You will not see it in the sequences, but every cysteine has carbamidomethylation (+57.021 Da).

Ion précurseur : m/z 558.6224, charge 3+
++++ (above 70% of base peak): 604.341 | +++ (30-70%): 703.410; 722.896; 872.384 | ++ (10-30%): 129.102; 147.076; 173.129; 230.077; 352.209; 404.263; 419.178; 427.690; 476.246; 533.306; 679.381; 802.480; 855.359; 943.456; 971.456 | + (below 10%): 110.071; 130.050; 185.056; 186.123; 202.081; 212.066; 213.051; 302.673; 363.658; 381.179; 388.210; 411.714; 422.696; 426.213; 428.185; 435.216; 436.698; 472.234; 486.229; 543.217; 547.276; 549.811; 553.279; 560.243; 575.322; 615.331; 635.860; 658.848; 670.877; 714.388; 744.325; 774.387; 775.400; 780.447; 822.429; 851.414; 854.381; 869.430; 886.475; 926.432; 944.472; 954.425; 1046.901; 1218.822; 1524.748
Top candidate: DNSSRPSQVVAETRK (confident)
Modifications: none
Molecular formula: C67H116N24O26
Calculated mass: 1672.8493 Da
Precursor error: -2.3 ppm
Share of listed intensity explained: 76%
Backbone bonds with an ion: 10 of 14
Species: Homo sapiens
Residues the ladder does not order: D1-N2, P6-S7, T13-K15
Identified fragments: 404.263 y3 | 533.306 y4 | 604.341 y5 | 302.673 y5++ | 703.410 y6 | 352.209 y6++ | 802.480 y7 | 635.860 y11++ | 679.381 y12++ | 722.896 y13++ | 230.077 b2 | 560.243 b5 | 744.325 b7 | 872.384 b8 | 436.698 b8++ | 971.456 b9 | 486.229 b9++ | 129.102 y1-H2O | 670.877 y12-NH3++ | 714.388 y13-NH3++ | 212.066 b2-H2O | 213.051 b2-NH3 | 543.217 b5-NH3 | 363.658 b7-H2O++ | 854.381 b8-H2O | 855.359 b8-NH3 | 427.690 b8-H2O++ | 428.185 b8-NH3++ | 954.425 b9-NH3 | 202.081 a2 | 943.456 a9

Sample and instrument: Sample species: Homo sapiens. Fragmentation was done with HCD.